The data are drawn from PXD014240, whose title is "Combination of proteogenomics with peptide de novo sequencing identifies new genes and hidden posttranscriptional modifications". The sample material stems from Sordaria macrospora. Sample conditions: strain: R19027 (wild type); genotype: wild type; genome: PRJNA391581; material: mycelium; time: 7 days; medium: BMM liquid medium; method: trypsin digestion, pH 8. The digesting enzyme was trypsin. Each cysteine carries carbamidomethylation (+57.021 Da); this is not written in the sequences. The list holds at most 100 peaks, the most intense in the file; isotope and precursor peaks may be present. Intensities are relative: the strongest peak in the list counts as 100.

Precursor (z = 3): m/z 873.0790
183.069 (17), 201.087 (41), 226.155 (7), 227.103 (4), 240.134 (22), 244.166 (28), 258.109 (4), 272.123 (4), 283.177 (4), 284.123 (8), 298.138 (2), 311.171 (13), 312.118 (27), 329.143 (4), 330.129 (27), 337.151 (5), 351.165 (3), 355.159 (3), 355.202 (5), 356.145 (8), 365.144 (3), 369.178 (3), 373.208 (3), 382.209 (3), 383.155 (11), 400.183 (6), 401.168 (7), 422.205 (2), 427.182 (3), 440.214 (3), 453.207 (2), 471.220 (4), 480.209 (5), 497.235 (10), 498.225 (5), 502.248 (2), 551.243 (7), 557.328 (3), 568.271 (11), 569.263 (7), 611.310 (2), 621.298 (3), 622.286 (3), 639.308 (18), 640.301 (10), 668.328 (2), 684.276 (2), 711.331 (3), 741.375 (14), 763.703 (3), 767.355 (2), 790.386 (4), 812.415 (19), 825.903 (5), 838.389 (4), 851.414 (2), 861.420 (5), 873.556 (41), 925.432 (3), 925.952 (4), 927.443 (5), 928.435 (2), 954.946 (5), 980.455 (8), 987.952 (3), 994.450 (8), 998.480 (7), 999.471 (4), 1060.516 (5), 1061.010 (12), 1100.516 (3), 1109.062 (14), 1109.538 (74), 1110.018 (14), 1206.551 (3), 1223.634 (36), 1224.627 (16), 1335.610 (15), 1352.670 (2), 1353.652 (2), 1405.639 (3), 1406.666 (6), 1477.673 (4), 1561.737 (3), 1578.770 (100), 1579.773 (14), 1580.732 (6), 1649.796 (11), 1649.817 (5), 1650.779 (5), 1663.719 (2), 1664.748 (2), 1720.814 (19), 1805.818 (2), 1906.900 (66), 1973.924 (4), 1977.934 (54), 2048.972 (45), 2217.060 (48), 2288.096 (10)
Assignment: EAEAPAAAGEAAPEEPKADAPAAEEPK
Confidence in the match: 99%
Could also be: n/a
PTMs: none; Monoisotopic mass: 2616.2191 Da; Share of listed intensity explained: 76%; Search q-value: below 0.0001; Protein: 14-3-3 domain-containing protein (SMACR_00625, A0A8S8ZRF9); Position in protein: 234-260; Species: Sordaria macrospora; Termini: one end was not made by the enzyme; Residues whose order the peaks leave open: E1-A2, P13-E14, P16-K17, P26-K27
Matched peaks: 201.09 -> b2; 226.16 -> y2-18; 227.10 -> int(PE); 240.13 -> int(APA); 244.17 -> y2; 258.11 -> int(AGE); 272.12 -> int(AEA); 284.12 -> int(DAP); 298.14 -> int(EAP); 311.17 -> int(APAA); 312.12 -> b3-18; 329.14 -> int(AAGE); 330.13 -> b3; 355.16 -> int(ADAP); 355.20 -> y3-18; 356.15 -> int(PEE); 369.18 -> int(AEAP); 373.21 -> y3; 383.16 -> b4-18; 401.17 -> b4; 427.18 -> int(APEE); 480.21 -> b5-18; 497.24 -> int(PAAAGE); 498.23 -> b5; 502.25 -> y4; 551.24 -> b6-18; 569.26 -> b6; 622.29 -> b7-18; 640.30 -> b7; 668.33 -> y13-17^2+; 711.33 -> b8; 741.38 -> y7; 812.42 -> y8; 925.43 -> y18^2+; 927.44 -> y9; 980.46 -> y10-18; 998.48 -> y10; 1060.52 -> y22^2+; 1100.52 -> y23-17^2+; 1109.54 -> y11-17; 1223.63 -> y12; 1224.63 -> y12 isotope; 1352.67 -> y13; 1561.74 -> y15-17; 1578.77 -> y15; 1579.77 -> y15 isotope; 1649.80 -> y16; 1720.81 -> y17; 1805.82 -> b19; 1906.90 -> y19; 1973.92 -> b21; 1977.93 -> y20; 2048.97 -> y21; 2217.06 -> y23; 2288.10 -> y24